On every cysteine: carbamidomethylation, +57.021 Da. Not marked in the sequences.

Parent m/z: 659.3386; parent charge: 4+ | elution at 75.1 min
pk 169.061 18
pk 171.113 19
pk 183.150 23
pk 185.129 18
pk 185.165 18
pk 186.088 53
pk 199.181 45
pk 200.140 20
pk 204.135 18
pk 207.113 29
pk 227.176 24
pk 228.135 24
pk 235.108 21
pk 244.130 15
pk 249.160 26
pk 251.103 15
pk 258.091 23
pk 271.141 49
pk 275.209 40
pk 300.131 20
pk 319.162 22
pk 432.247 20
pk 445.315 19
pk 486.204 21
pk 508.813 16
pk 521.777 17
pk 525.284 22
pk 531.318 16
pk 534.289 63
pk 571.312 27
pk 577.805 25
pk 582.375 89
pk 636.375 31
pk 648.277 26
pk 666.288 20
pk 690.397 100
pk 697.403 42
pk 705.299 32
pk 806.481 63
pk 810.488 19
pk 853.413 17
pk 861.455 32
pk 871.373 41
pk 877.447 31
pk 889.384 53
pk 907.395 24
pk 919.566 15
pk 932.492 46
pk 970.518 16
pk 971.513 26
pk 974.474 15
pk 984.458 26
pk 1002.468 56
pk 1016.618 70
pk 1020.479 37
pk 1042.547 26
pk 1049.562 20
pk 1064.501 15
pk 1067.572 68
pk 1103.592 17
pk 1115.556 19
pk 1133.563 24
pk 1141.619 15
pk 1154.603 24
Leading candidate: EAEAHQGPSIIIAYSPCIN[Deamidated]HGIKK
Confidence in the match: 0.99
Mods: deamidation on N19
Calculated mass: 2633.3272 Da
Mass error: -0.7 ppm
Explained intensity: 37%
Bond coverage: 12 of 23
Neutral mass: 2633.325 Da
Order not shown by the fragments: E1-Q6, G7-S9, I12-Y14, G21-I22
Assignments:
pk 169.061 18 [unassigned]
pk 171.113 19 [unassigned]
pk 183.150 23 [unassigned]
pk 185.129 18 [unassigned]
pk 185.165 18 [unassigned]
pk 186.088 53 [unassigned]
pk 199.181 45 [unassigned]
pk 200.140 20 [unassigned]
pk 204.135 18 [unassigned]
pk 207.113 29 [unassigned]
pk 227.176 24 [unassigned]
pk 228.135 24 [unassigned]
pk 235.108 21 [unassigned]
pk 244.130 15 [unassigned]
pk 249.160 26 [unassigned]
pk 251.103 15 [unassigned]
pk 258.091 23 [unassigned]
pk 271.141 49 [unassigned]
pk 275.209 40 [y2]
pk 300.131 20 [unassigned]
pk 319.162 22 [unassigned]
pk 432.247 20 [unassigned]
pk 445.315 19 [y4]
pk 486.204 21 [int. PCIN[Deamidated]]
pk 508.813 16 [unassigned]
pk 521.777 17 [unassigned]
pk 525.284 22 [unassigned]
pk 531.318 16 [unassigned]
pk 534.289 63 [y9 2+]
pk 571.312 27 [unassigned]
pk 577.805 25 [y10 2+]
pk 582.375 89 [y5]
pk 636.375 31 [unassigned]
pk 648.277 26 [b6-H2O]
pk 666.288 20 [b6]
pk 690.397 100 [unassigned]
pk 697.403 42 [y6]
pk 705.299 32 [b7-H2O]
pk 806.481 63 [unassigned]
pk 810.488 19 [y7]
pk 853.413 17 [unassigned]
pk 861.455 32 [unassigned]
pk 871.373 41 [unassigned]
pk 877.447 31 [unassigned]
pk 889.384 53 [b9-H2O]
pk 907.395 24 [b9]
pk 919.566 15 [unassigned]
pk 932.492 46 [unassigned]
pk 970.518 16 [y8]
pk 971.513 26 [unassigned]
pk 974.474 15 [unassigned]
pk 984.458 26 [unassigned]
pk 1002.468 56 [b10-H2O]
pk 1016.618 70 [unassigned]
pk 1020.479 37 [b10]
pk 1042.547 26 [unassigned]
pk 1049.562 20 [unassigned]
pk 1064.501 15 [unassigned]
pk 1067.572 68 [y9]
pk 1103.592 17 [unassigned]
pk 1115.556 19 [b11-H2O]
pk 1133.563 24 [b11]
pk 1141.619 15 [unassigned]
pk 1154.603 24 [y10]

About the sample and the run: This one is from Fusobacterium nucleatum subsp. nucleatum ATCC 23726. The sample: strain: ATCC 23726; material: cells; genome: NZ_CP028109.1. Proteolysis: trypsin. Fragmentation was carried out by HCD, with Orbitrap Fusion as the instrument.